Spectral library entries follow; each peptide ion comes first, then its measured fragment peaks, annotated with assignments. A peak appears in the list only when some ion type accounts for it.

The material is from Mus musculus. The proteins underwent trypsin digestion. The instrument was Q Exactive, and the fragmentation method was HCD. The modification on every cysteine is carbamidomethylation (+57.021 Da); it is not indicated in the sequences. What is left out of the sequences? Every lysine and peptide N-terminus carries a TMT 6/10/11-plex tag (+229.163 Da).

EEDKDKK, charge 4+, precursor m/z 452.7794
230.171	100	whole tag
331.219	10	a1
359.213	12	b1
367.271	39	y2²⁺
376.276	17	y1
402.611	22	y4³⁺
424.785	6	y3²⁺
440.954	7	y5³⁺
460.261	5	a2
483.971	4	y6³⁺
484.306	5	y6³⁺ 13C
488.256	10	b2
538.289	21	b5²⁺
603.283	36	b3
Chance of being right: 99%

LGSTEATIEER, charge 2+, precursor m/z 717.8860
102.056	5	Imm-E
112.087	8	Imm-R-NH3
157.109	3	y1-H2O
158.093	16	y1-NH3
175.119	61	y1
230.170	100	whole tag
286.151	4	y2-H2O
287.135	7	y2-NH3
304.162	55	y2
315.260	20	a1
343.255	18	b1
400.276	10	b2
459.313	4	a3
487.308	7	b3
570.347	4	b4-H2O
588.355	8	b4
647.335	3	y5
708.879	5	parent-H2O²⁺
760.440	3	a6
788.436	15	b6
861.491	4	a7
871.473	14	b7-H2O
889.484	22	b7
948.459	3	y8
984.557	6	b8-H2O
1002.570	7	b8
1092.517	13	y10
1131.610	6	b9
Chance of being right: 99%